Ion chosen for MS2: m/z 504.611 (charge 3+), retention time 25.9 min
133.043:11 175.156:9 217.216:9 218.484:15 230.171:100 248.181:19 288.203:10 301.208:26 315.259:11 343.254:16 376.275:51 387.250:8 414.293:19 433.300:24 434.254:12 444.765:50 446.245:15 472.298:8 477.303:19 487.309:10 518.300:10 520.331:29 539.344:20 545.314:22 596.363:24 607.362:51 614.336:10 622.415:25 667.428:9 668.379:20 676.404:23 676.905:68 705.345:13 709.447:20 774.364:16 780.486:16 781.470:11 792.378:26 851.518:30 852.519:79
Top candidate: [TMT6plex]-DTVC[Carbamidomethyl]SLSSGK[TMT6plex], probability 99%
Modifications: a TMT 6/10/11-plex tag on the N-terminus, carbamidomethylation on C4 and a TMT 6/10/11-plex tag on K10 | Formula: C57[13C]8H112N14[15N]2O22S | Explained intensity: 37% | Cleavages seen: 8 of 9 | Source protein: Phospholipase A-2-activating protein (Plaa, P54319) | Residues: 113-122 | Neutral mass: 1510.811 Da | Order not shown by the fragments: D1-T2
Labelled peaks: Imm-C(cam) 133.043 | intact tag 230.171 | y_1+ 376.275 | y_2+ 433.300 | b_2+ 446.245 | y_3+ 520.331 | b_3+ 545.314 | y_4+ 607.362 | b_4+ 705.345 | b_5-H2O+ 774.364 | b_5+ 792.378

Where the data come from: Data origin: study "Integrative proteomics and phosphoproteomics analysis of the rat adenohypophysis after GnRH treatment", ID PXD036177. Species: Rattus norvegicus. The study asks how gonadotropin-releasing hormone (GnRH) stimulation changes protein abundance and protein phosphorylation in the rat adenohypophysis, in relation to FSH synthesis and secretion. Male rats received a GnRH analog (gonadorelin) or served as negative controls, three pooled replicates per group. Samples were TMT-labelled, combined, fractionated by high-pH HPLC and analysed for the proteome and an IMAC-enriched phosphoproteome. Recorded for this sample: material: adenohypophysis; multiplexed conditions: negative control and GnRH (gonadorelin) treated. Cleavage enzyme: trypsin. The instrument was Q Exactive HF, and the fragmentation method was HCD.